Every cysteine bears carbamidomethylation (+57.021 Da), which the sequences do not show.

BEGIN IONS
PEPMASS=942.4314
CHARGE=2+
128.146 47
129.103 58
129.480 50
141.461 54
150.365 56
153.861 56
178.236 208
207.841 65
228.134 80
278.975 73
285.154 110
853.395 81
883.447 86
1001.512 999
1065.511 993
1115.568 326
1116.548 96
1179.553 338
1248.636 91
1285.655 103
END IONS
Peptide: INM(ox)CGLNPANVQYM(ox)AR
Confidence: about even
Peak annotations: b2 (228.134), internal-GLN (285.154), y9-64 (1001.512), y9 (1065.511), y10 (1179.553)

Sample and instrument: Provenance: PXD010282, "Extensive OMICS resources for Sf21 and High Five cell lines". Species in the dataset: Spodoptera frugiperda and Trichoplusia ni. Sample conditions: strain: High Five; material: cells; extract: tryptic peptides, high pH reversed-phase prefractionated; method: MaxQuant Andromeda peak list, HCD FTMS. Protease: trypsin. The software merged each recognised isotope cluster into one peak at charge 1.